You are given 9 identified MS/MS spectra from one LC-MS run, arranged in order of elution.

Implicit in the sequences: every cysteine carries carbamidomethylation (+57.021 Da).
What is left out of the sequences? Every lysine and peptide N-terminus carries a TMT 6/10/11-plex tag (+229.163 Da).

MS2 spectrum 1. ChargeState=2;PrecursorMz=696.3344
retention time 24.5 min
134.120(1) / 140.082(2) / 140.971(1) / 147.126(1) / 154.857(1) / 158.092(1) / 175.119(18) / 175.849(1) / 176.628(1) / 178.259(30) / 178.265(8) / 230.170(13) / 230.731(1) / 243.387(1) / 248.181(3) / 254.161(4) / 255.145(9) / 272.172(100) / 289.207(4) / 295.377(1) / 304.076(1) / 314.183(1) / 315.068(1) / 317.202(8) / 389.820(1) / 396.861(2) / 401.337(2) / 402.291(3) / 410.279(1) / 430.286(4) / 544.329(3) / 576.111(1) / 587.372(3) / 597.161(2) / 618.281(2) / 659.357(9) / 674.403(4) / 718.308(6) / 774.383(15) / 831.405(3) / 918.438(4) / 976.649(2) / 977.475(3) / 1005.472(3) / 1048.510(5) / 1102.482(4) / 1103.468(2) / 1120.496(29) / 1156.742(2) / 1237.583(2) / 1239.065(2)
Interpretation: SINDDGSSDPR, 99%
Peaks accounted for: 158.092 y1-NH3; 175.119 y1; 230.170 tag ion; 254.161 y2-H2O; 255.145 y2-NH3; 272.172 y2; 289.207 a1; 317.202 b1; 402.291 a2; 430.286 b2; 544.329 b3; 618.281 y6; 659.357 b4; 774.383 b5; 831.405 b6; 918.438 b7; 977.475 a8; 1005.472 b8; 1102.482 b9-H2O; 1103.468 b9-NH3; 1120.496 b9

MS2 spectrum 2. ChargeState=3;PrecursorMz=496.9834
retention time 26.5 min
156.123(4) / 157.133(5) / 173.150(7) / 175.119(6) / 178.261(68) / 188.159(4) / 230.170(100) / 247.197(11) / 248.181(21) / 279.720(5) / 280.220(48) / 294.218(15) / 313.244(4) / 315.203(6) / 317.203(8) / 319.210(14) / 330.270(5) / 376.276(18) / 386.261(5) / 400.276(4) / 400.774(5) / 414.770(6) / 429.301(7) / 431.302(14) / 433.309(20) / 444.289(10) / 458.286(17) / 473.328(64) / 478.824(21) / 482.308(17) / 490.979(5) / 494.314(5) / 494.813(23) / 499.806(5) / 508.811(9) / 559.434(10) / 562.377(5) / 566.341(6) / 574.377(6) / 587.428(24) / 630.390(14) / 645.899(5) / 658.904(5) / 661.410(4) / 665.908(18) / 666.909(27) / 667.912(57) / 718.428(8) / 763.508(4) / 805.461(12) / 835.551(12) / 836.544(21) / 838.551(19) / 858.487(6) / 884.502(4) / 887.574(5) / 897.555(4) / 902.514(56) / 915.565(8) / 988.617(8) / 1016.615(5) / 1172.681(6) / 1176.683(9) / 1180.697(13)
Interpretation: KPSGSTPK, 99%
Peaks accounted for: 230.170 tag ion; 294.218 b1 2+; 376.276 y1; 386.261 b3 2+; 414.770 b4 2+; 458.286 b5 2+; 473.328 y2; 490.979 precursor-H2O 3+; 499.806 b6-H2O 2+; 508.811 b6 2+; 559.434 a1; 574.377 y3; 587.428 b1; 661.410 y4; 718.428 y5; 805.461 y6; 884.502 y7-H2O; 887.574 a5; 897.555 b5-H2O; 902.514 y7; 915.565 b5; 988.617 a6; 1016.615 b6

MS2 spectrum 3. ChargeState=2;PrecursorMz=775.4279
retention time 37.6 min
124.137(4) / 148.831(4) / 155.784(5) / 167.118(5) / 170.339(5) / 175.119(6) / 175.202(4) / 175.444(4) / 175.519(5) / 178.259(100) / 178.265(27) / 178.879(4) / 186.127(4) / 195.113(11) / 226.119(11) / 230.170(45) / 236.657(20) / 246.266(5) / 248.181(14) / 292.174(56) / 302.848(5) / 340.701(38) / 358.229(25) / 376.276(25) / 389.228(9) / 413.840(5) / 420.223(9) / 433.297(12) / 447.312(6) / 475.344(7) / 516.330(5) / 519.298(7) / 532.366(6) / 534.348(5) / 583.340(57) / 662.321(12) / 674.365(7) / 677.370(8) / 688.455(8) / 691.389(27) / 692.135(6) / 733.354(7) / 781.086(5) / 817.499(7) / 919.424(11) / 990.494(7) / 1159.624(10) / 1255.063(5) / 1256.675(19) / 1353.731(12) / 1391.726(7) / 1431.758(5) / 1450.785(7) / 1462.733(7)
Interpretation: TSEADEGVVGK, 90%
Peaks accounted for: 230.170 tag ion; 376.276 y1; 433.297 y2; 519.298 a3; 532.366 y3; 688.455 y5; 733.354 b5; 817.499 y6; 919.424 b7

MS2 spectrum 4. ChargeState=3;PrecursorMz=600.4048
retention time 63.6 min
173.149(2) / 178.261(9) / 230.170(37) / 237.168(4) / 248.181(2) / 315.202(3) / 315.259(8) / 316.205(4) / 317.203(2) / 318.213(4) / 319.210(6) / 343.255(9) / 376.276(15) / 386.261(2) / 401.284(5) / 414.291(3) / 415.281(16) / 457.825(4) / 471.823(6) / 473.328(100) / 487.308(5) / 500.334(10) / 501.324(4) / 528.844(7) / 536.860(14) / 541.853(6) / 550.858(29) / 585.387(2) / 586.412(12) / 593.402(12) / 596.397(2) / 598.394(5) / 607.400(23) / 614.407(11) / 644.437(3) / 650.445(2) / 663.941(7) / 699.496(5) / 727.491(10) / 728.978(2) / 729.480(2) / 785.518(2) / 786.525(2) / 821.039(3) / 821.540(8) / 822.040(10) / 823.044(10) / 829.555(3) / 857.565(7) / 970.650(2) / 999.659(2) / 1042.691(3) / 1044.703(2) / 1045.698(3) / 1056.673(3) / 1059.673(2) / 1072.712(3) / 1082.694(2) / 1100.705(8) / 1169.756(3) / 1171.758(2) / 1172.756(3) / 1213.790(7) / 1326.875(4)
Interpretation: IKELGTLIPK, 99%
Peaks accounted for: 230.170 tag ion; 237.168 y2 2+; 315.259 a1; 343.255 b1; 376.276 y1; 415.281 b3 2+; 471.823 b4 2+; 473.328 y2; 487.308 internal-KE; 500.334 b5 2+; 541.853 b6-H2O 2+; 550.858 b6 2+; 586.412 y3; 598.394 b7-H2O 2+; 607.400 b7 2+; 663.941 b8 2+; 699.496 y4; 728.978 y9 2+; 729.480 y9 2+ isotope; 829.555 b3; 857.565 y6; 970.650 y7; 999.659 b5; 1072.712 a6; 1082.694 b6-H2O; 1100.705 b6; 1213.790 b7; 1326.875 b8

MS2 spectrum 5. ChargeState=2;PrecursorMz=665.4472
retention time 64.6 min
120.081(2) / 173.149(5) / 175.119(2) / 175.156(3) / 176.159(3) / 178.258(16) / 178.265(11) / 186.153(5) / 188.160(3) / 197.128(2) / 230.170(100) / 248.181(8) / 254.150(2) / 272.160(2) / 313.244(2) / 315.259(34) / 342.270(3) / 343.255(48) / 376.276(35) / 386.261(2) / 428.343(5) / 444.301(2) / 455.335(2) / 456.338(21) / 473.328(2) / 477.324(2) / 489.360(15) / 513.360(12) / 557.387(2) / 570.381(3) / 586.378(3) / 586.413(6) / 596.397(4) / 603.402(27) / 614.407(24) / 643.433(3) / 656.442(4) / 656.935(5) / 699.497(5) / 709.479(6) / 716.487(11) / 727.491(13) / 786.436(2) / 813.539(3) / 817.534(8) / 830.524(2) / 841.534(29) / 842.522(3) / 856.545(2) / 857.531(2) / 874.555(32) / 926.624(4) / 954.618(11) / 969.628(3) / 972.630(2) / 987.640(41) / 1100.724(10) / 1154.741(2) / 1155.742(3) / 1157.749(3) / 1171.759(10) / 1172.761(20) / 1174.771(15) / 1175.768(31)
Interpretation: ILGTINIK, 99%
Peaks accounted for: 230.170 tag ion; 254.150 internal-LGT-H2O; 272.160 internal-LGT; 315.259 a1; 343.255 b1; 376.276 y1; 428.343 a2; 456.338 b2; 489.360 y2; 513.360 b3; 586.378 y3-NH3; 586.413 a4; 596.397 b4-H2O; 603.402 y3; 614.407 b4; 656.442 precursor-H2O 2+; 656.935 precursor-NH3 2+; 699.497 a5; 709.479 b5-H2O; 716.487 y4; 727.491 b5; 813.539 a6; 817.534 y5; 841.534 b6; 856.545 y6-H2O; 857.531 y6-NH3; 874.555 y6; 926.624 a7; 954.618 b7; 969.628 y7-H2O; 987.640 y7

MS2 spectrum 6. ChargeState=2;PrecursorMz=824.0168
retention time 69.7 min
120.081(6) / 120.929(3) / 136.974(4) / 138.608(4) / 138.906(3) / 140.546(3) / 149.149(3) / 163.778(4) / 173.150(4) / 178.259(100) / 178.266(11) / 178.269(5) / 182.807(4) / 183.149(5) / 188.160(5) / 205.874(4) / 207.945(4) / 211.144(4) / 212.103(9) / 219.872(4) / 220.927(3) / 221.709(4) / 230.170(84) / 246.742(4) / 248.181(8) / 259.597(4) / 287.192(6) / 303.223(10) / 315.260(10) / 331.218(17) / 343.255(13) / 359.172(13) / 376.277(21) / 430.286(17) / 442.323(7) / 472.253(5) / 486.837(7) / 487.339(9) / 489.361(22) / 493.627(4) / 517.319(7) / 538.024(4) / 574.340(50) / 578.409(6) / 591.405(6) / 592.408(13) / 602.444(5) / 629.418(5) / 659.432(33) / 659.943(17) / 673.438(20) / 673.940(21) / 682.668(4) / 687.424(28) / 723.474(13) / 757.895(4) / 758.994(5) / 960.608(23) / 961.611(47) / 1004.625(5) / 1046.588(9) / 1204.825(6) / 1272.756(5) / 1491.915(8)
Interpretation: TVSGIPNFILK, 99%
Taxon: Cricetulus griseus
Peaks accounted for: 120.081 Imm-F; 230.170 tag ion; 303.223 a1; 331.218 b1; 359.172 internal-PNF; 376.277 y1; 430.286 b2; 472.253 internal-IPNF; 489.361 y2; 517.319 b3; 574.340 b4; 602.444 y3; 659.432 a5; 687.424 b5; 960.608 y6

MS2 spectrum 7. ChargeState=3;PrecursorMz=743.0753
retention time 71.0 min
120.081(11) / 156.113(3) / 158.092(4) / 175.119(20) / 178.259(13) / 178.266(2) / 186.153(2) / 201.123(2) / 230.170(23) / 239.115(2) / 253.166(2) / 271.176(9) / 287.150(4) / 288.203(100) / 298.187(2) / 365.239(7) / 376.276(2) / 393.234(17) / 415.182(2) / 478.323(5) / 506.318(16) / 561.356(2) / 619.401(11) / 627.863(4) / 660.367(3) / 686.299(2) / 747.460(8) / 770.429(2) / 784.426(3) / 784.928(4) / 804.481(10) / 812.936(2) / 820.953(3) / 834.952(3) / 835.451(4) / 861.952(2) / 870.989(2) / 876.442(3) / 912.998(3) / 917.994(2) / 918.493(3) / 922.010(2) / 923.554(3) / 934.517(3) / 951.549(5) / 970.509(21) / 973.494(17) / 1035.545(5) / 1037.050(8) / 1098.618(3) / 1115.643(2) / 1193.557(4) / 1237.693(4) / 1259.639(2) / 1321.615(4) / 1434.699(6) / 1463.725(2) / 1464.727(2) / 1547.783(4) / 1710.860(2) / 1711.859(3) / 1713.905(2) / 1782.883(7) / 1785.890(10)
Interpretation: YILQGFFRPSETVGDLR, 99%
Peaks accounted for: 120.081 Imm-F; 158.092 y1-NH3; 175.119 y1; 201.123 internal-TV; 230.170 tag ion; 271.176 y2-NH3; 288.203 y2; 365.239 a1; 393.234 b1; 415.182 internal-PSET; 478.323 a2; 506.318 b2; 619.401 b3; 627.863 b8 2+; 660.367 y6; 747.460 b4; 784.426 b11 2+; 784.928 b11 2+ isotope; 804.481 b5; 834.952 b12 2+; 835.451 b12 2+ isotope; 876.442 y8; 912.998 b14 2+; 917.994 y16 2+; 918.493 y16 2+ isotope; 923.554 a6; 934.517 b6-NH3; 951.549 b6; 970.509 b15 2+; 973.494 y9; 1098.618 b7; 1237.693 b8-NH3; 1259.639 y11-NH3; 1463.725 y13-NH3; 1464.727 y13-NH3 isotope

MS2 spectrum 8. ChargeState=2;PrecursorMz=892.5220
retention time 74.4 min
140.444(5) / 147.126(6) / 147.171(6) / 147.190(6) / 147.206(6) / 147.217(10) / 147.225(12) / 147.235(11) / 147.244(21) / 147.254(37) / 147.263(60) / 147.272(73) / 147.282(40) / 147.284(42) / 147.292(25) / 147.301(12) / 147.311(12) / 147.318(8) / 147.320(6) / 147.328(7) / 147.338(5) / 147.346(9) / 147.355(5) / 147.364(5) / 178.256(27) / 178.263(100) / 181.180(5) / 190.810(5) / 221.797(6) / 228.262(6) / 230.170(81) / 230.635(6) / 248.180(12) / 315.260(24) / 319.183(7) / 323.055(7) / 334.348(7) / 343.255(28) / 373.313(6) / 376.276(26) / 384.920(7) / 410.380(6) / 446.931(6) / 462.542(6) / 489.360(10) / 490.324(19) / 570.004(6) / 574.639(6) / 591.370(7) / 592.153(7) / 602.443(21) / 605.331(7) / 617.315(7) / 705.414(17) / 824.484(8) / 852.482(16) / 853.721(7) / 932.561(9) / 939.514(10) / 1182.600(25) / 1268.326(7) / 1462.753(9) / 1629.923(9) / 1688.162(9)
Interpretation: LFTNFSGADLLK, 99%
Taxon: Cricetulus griseus
Peaks accounted for: 230.170 tag ion; 315.260 a1; 343.255 b1; 376.276 y1; 489.360 y2; 490.324 b2; 591.370 b3; 602.443 y3; 705.414 b4; 824.484 a5; 852.482 b5; 932.561 y7; 939.514 b6; 1182.600 b9

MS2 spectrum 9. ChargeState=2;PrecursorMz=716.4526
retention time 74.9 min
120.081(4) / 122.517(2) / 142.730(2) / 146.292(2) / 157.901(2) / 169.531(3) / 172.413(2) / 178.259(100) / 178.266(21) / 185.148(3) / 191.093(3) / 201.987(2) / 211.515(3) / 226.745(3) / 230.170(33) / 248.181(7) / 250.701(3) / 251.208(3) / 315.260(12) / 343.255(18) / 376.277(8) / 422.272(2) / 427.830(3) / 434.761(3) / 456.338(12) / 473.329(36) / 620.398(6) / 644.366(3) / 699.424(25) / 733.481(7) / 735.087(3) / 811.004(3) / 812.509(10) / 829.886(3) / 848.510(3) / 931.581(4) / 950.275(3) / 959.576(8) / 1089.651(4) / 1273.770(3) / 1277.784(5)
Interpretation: LLQDLFPK, 99%
Peaks accounted for: 120.081 Imm-F; 230.170 tag ion; 315.260 a1; 343.255 b1; 376.277 y1; 456.338 b2; 473.329 y2; 620.398 y3; 699.424 b4; 733.481 y4; 812.509 b5; 848.510 y5; 931.581 a6; 959.576 b6; 1089.651 y7

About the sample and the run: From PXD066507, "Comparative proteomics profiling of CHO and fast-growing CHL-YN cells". The sample analysed here came from Cricetulus griseus. The study compares the proteomes of antibody-producing Chinese hamster lung (CHL-YN) cells, antibody-producing CHO-K1 cells and Chinese hamster lung tissue. The aim is to find which features of the fast-growing CHL-YN host come from the tissue and which are unique to the cell line. Biological triplicates of each group were TMT10plex-labelled, pooled and fractionated into 24 fractions, so each run holds all groups. Recorded for this sample: tmt channels: CHO-K1-IgG cells, CHL-YN-IgG cells, lung tissue (triplicates); fraction: 23. Digest: trypsin. Instrument and fragmentation method: Orbitrap Fusion Lumos, HCD.